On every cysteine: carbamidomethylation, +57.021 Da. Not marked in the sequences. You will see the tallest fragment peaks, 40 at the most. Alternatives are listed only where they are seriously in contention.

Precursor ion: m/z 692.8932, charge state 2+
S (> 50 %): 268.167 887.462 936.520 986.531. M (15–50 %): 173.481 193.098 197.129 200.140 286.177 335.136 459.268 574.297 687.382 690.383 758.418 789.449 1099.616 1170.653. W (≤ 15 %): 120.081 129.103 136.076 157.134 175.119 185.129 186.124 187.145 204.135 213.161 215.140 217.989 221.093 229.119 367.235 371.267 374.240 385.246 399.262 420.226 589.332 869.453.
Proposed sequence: LTALVEALDANVR
Match probability: 99%
Mods: none
Theoretical neutral mass: 1383.7722 Da
Share of listed intensity explained: 64%
Bonds covered: 9 of 12
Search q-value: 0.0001
From protein: Uncharacterized protein (DVU_1408, Q72C76)
Position in protein: 38-50
Protein's organism: Nitratidesulfovibrio vulgaris
Measured neutral mass: 1383.772 Da
Stretches of unproven order: L1-T2, A10-V12
Interpreted peaks:
157.134  int AL-CO
175.119  y1
185.129  int AL
187.145  a2
197.129  b2-H2O
213.161  int LV
215.140  b2
229.119  int VE
268.167  b3-H2O
286.177  b3
371.267  a4
385.246  int TALV
399.262  b4
459.268  y4
574.297  y5
687.382  y6
758.418  y7
869.453  y8-H2O
887.462  y8
986.531  y9
1099.616  y10
1170.653  y11
Probable second peptide in the scan: GYNIFVTGASGIGK/2 at m/z 692.37, with y2 204.135, b2 221.093, b3 335.136, y4 374.240, y7 589.332, y8 690.383, y9 789.449, y10 936.520

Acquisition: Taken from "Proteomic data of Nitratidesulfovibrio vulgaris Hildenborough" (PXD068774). The sample under study is from Nitratidesulfovibrio vulgaris str. Hildenborough. The study examines how the sulfonamide antibiotic sulfamethoxazole (SMX) affects the physiology and proteome of the sulfate-reducing bacterium Nitratidesulfovibrio vulgaris Hildenborough, which transforms SMX anaerobically. Triplicate cultures grown on hydrogen plus acetate with sulfate, with or without 100 µM SMX, and SMX cultures grown with lactate and sulfate were harvested in stationary phase for label-free shotgun proteomics. Sample conditions: strain: Hildenborough DSM 644; material: whole cell pellet; treatment: no sulfamethoxazole; dose: 0 µM; medium: hydrogen, acetate, sulfate; time: day 31, late stationary phase; extract: tryptic digest of crude extract. Digested with trypsin. Tandem mass spectra were obtained on Orbitrap Fusion by means of HCD fragmentation.